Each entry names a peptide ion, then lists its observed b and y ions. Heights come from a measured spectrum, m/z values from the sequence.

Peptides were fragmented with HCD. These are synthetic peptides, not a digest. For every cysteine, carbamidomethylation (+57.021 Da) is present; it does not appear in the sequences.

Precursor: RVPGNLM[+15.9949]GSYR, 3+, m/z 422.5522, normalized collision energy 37
175.1190 35 y1
177.1184 4 b3^2
205.6292 1 b4^2
256.1768 38 b2
262.6506 1 b5^2
319.1927 1 b6^2
338.1823 13 y2
353.2296 1 b3
410.2510 33 b4
425.2143 12 y3
482.2358 77 y4
524.2939 100 b5
629.2712 11 y5
637.3780 14 b6
841.4349 1 b8

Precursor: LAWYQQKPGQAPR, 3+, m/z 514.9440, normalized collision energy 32
175.1190 18 y1
185.1284 33 b2
272.1717 9 y2
313.1745 10 y6^2
343.2088 4 y3
371.2078 10 b3
377.2219 10 y7^2
441.2512 10 y8^2
471.2674 8 y4
505.2805 25 y9^2
528.2889 9 y5
534.2711 5 b4
586.8122 78 y10^2
625.3416 100 y6
636.3302 4 b11^2
679.8518 53 y11^2
715.3704 35 y12^2
753.4366 14 y7
790.3882 8 b6
881.4952 14 y8
1009.5538 8 y9

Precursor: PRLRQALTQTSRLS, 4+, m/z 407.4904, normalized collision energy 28
106.0499 100 y1
219.1339 7 y2
326.2061 6 b5^2
361.7246 46 b6^2
418.2667 51 b7^2
462.2671 40 y4
468.7905 24 b8^2
470.2759 9 b12^3
532.8198 23 b9^2
563.3148 43 y5

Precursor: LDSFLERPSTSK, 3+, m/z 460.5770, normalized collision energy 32
147.1128 26 y1
229.1183 37 b2
234.1448 23 y2
316.1503 4 b3
335.1925 6 y3
338.1928 4 y6^2
402.7141 8 y7^2
422.2245 3 y4
459.2562 39 y8^2
463.2187 3 b4
519.2773 20 y5
532.7904 42 y9^2
576.3028 100 b5
576.3064 100 y10^2
633.8199 83 y11^2
675.3784 21 y6
804.4210 46 y7
861.4465 1 b7
917.5051 61 y8
1064.5735 9 y9
1233.6110 1 b11

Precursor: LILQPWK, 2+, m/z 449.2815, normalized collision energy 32
147.1128 4 y1
227.1754 20 b2
333.1921 9 y2
336.1974 1 y5^2
340.2595 1 b3
392.7394 1 y6^2
430.2449 100 y3
468.3181 1 b4
558.3035 4 y4
671.3875 46 y5
784.4716 12 y6

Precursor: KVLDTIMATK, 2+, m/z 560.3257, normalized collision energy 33
147.1128 24 y1
228.1707 10 b2
248.1605 19 y2
319.1976 19 y3
341.2547 5 b3
450.2381 27 y4
456.2816 6 b4
557.3293 2 b5
563.3221 7 y5
664.3698 20 y6
670.4134 9 b6
779.3968 29 y7
801.4539 6 b7
872.4910 7 b8
892.4808 100 y8
973.5387 7 b9
991.5493 42 y9

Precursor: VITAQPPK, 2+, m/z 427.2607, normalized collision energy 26
147.1128 1 y1
213.1598 20 b2
244.1656 2 y2
314.2074 2 b3
321.1845 2 y6^2
341.2183 42 y3
377.7265 2 y7^2
385.2445 1 b4
469.2769 3 y4
540.3140 7 y5
641.3617 100 y6
754.4457 9 y7

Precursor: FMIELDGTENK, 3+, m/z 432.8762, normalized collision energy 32
147.1128 25 y1
261.1557 55 y2
279.1162 100 b2
390.1983 22 y3
392.2002 28 b3
491.2460 5 y4
521.2429 22 b4
548.2675 5 y5
663.2944 6 y6

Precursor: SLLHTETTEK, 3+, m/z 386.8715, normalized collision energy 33
147.1128 100 y1
201.1234 22 b2
276.1554 20 y2
377.2031 21 y3
423.2036 82 y7^2
478.2508 26 y4
479.7456 16 y8^2
536.2877 4 y9^2
607.2933 16 y5
708.3410 88 y6
845.4000 12 y7

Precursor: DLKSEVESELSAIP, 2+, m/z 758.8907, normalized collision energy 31
116.0706 100 y1
229.1183 15 b2
229.1547 23 y2
357.2133 4 b3
401.2031 4 b7^2
444.2453 8 b4
444.7191 7 b8^2
509.2404 25 b9^2
565.7824 14 b10^2
573.2878 16 b5
609.2985 23 b11^2
644.8170 4 b12^2
672.3563 21 b6
801.3989 35 b7
888.4309 18 b8
1017.4735 62 b9
1130.5576 11 b10
1217.5896 6 b11
1288.6267 29 b12
1401.7108 4 b13

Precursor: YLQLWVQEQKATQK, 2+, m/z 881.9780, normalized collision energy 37
147.1128 17 y1
277.1547 44 b2
376.2191 25 y3
405.2133 100 b3
447.2562 25 y4
518.2973 16 b4
575.3511 30 y5
703.4097 17 y6
704.3766 7 b5
803.4450 6 b6
832.4523 20 y7
960.5109 19 y8
1059.5793 33 y9
1245.6586 33 y10
1358.7427 12 y11

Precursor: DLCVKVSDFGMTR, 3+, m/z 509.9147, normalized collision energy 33
175.1190 25 y1
204.1072 1 y3^2
229.1183 27 b2
276.1666 19 y2
306.1521 8 y5^2
389.1489 21 b3
401.7100 1 b7^2
407.2071 20 y3
464.2286 100 y4
488.2173 4 b4
520.7633 28 y9^2
570.2975 10 y10^2
611.2970 60 y5
616.3123 1 b5
650.3129 43 y11^2
715.3807 7 b6
726.3239 16 y6
802.4128 3 b7
813.3560 58 y7
912.4244 48 y8
917.4397 10 b8
1040.5193 24 y9